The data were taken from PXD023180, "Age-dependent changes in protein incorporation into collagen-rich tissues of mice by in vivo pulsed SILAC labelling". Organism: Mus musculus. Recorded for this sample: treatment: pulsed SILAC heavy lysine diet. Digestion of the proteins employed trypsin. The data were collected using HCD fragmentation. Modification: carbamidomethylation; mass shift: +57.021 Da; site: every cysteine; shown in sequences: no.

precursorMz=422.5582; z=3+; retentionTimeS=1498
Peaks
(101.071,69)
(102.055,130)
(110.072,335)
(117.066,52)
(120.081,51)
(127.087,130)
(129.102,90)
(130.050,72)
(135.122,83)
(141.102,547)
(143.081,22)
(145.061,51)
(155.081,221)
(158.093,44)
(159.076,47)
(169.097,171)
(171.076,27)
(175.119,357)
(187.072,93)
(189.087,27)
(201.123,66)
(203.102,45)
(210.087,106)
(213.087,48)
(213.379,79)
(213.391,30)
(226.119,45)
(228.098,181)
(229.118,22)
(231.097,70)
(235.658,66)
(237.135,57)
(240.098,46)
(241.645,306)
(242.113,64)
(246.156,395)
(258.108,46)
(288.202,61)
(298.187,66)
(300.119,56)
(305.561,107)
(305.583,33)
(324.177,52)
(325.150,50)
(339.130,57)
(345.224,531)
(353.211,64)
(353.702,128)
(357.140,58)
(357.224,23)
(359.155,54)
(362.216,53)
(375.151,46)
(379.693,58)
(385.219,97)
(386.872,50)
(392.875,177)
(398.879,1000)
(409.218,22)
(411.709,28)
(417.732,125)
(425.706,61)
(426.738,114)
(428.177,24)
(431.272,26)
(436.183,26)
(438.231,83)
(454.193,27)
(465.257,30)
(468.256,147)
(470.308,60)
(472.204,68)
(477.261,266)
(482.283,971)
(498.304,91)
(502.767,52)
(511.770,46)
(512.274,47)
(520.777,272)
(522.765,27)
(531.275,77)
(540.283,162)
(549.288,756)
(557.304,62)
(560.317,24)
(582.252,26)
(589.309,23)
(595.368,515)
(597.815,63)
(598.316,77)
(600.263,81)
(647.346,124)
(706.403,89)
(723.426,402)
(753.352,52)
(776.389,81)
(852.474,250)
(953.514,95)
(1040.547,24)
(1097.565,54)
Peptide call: APGSTEQLHVAR (near certain, 99%)
Monoisotopic mass: 1264.6524 Da
Error: +0.3 ppm
Share of listed intensity explained: 77%
Cleavages seen: 11 of 11
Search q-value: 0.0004
Protein match: Cartilage intermediate layer protein 2 (Cilp2, D3Z7H8)
Residues: 650-661
Precursor neutral mass: 1264.653 Da
Order not shown by the fragments: none
Identified fragments: 101.07 immonium Q | 102.06 immonium E | 110.07 immonium H | 117.07 int(GS-CO) | 127.09 int(PG-CO) | 141.10 a2 | 145.06 int(GS) | 155.08 int(PG) | 158.09 y1-NH3 | 169.10 b2 | 171.08 int(ST-H2O) | 175.12 y1 | 189.09 int(ST) | 203.10 int(TE-CO) | 213.09 int(TE-H2O) | 226.12 b3 | 231.10 int(TE) | 237.14 int(HV) | 240.10 int(EQ-H2O) | 241.65 y4^2 | 242.11 int(PGS) | 246.16 y2 | 258.11 int(EQ) | 298.19 y5^2 | 345.22 y3 | 353.70 y6-NH3^2 | 359.16 int(TEQ) | 362.22 y6^2 | 375.15 int(GSTE) | 398.88 y11^3 | 417.73 y7-H2O^2 | 426.74 y7^2 | 465.26 y4-NH3 | 468.26 y8-H2O^2 | 472.20 int(PGSTE) | 477.26 y8^2 | 482.28 y4 | 511.77 y9-H2O^2 | 512.27 y9-H2O^2 iso1 | 520.78 y9^2 | 540.28 y10-H2O^2 | 549.29 y10^2 | 595.37 y5 | 597.82 y11^2 | 598.32 y11^2 iso1 | 600.26 int(PGSTEQ) | 706.40 y6-NH3 | 723.43 y6 | 852.47 y7 | 953.51 y8 | 1040.55 y9 | 1097.57 y10